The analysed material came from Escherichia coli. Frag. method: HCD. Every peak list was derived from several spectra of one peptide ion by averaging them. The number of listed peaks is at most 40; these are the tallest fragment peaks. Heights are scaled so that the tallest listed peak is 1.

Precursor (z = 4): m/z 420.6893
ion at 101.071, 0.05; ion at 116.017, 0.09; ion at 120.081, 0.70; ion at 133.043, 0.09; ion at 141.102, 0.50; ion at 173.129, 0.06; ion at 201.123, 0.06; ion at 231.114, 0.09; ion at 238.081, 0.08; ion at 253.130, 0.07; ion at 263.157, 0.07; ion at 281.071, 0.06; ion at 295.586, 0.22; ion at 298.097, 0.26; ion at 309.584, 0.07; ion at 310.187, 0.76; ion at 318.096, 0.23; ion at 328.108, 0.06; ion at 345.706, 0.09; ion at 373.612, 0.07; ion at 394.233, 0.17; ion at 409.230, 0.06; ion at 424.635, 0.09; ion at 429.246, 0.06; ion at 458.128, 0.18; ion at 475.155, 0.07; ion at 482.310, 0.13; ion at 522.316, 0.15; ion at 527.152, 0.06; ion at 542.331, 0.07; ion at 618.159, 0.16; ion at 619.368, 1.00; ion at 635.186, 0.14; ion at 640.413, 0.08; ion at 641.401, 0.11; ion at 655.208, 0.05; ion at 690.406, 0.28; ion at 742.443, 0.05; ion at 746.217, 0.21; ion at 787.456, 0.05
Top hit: C[Carbamidomethyl]HC[Carbamidomethyl]C[Carbamidomethyl]QFPAPLRPH
Match confidence: 0.99
Explained intensity: 66%
Cleavages seen: 10 of 12
Protein match: NAD-dependent protein deacylase (cobB, P75960)
Position in protein: 174-186
Order taken from the database: C1-H2, P12-H13
Assignments: 253.130 [y2] | 409.230 [y3] | 522.316 [y4] | 619.368 [y5] | 310.187 [y5²⁺] | 690.406 [y6] | 345.706 [y6²⁺] | 787.456 [y7] | 394.233 [y7²⁺] | 263.157 [y7³⁺] | 298.097 [b2] | 458.128 [b3] | 618.159 [b4] | 309.584 [b4²⁺] | 746.217 [b5] | 373.612 [b5²⁺] | 133.043 [a1] | 101.071 [imm. Q] | 120.081 [imm. F]